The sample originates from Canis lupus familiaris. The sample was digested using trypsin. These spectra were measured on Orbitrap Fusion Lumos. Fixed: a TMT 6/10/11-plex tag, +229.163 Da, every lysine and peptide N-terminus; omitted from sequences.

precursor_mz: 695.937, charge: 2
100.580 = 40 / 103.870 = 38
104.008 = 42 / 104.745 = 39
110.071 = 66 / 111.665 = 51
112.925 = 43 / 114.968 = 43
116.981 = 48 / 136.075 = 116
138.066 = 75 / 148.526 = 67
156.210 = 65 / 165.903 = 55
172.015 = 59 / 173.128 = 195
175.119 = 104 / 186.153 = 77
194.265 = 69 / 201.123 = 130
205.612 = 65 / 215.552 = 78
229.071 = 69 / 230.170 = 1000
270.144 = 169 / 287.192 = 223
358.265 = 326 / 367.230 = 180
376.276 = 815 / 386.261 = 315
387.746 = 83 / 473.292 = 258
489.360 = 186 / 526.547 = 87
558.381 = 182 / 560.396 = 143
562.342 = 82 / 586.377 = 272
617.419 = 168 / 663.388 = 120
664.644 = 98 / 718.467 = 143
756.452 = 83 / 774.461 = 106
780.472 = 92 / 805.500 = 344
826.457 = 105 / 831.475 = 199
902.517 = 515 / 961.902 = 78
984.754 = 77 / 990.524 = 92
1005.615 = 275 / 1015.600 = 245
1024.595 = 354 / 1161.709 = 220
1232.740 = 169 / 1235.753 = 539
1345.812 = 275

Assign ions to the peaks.
376.276 (y(1) +K), 489.360 (y(2) +I), 560.396 (y(3) +A), 617.419 (y(4) +G), 718.467 (y(5) +T), 805.500 (y(6) +S), 1005.615 (y(8) +SL), 287.192 (b(1) +G), 386.261 (b(2) +V), 473.292 (b(3) +S), 586.377 (b(4) +L), 774.461 (b(6) +ST), 831.475 (b(7) +G), 902.517 (b(8) +A), 1015.600 (b(9) +I), 756.452 (b(6)-H2O), 358.265 (a(2)), 558.381 (a(4)), 173.128 (int SL-CO), 201.123 (int SL), 230.170 (intact tag)

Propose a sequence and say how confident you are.
GVSLSTGAIK
Estimated probability: 99%
Alternatives: nothing close

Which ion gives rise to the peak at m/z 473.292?
You are looking at b(3) at m/z 473.292, which corresponds to the first 3 residues (GVS), charge 1+.

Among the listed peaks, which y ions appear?
y1, y2, y3, y4, y5, y6 and y8.